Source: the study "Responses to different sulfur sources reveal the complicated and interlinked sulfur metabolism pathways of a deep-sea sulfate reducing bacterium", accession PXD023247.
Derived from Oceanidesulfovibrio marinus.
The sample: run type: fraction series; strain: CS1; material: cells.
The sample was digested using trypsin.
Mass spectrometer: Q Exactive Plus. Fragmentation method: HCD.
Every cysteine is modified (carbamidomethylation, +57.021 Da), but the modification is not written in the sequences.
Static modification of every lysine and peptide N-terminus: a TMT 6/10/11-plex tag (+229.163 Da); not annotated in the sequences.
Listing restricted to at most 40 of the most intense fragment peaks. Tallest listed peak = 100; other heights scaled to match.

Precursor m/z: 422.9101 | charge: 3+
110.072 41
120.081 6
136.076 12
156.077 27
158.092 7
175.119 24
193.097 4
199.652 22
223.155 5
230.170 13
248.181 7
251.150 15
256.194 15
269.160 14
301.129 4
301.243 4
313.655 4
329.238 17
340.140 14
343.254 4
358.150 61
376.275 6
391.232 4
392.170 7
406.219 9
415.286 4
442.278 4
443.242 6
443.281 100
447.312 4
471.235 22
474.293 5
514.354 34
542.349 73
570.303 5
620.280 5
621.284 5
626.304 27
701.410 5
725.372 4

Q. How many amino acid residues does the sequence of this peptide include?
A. 9 residues.

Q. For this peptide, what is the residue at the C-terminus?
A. Histidine, H.

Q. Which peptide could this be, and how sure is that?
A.
1. VNVVGYHLH (prob. 99%)

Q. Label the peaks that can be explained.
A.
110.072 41 imm. H
120.081 6 none
136.076 12 imm. Y
156.077 27 y1
158.092 7 none
175.119 24 none
193.097 4 none
199.652 22 none
223.155 5 none
230.170 13 cleaved tag
248.181 7 none
251.150 15 y2-H2O
256.194 15 none
269.160 14 y2
301.129 4 internal YH
301.243 4 a1
313.655 4 y5++
329.238 17 b1
340.140 14 none
343.254 4 none
358.150 61 internal GYH
376.275 6 none
391.232 4 none
392.170 7 none
406.219 9 y3
415.286 4 a2
442.278 4 none
443.242 6 none
443.281 100 b2
447.312 4 none
471.235 22 internal GYHL
474.293 5 none
514.354 34 a3
542.349 73 b3
570.303 5 none
620.280 5 none
621.284 5 none
626.304 27 y5
701.410 5 none
725.372 4 y6

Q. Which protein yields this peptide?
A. Alpha-acetolactate decarboxylase (budA, A0A6P1ZIX4), residues 198 to 206.

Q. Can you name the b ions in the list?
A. b1, b2 and b3.

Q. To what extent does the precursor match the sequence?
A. The computed m/z is 422.9101; the error is therefore +0.1 ppm.

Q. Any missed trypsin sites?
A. There are none.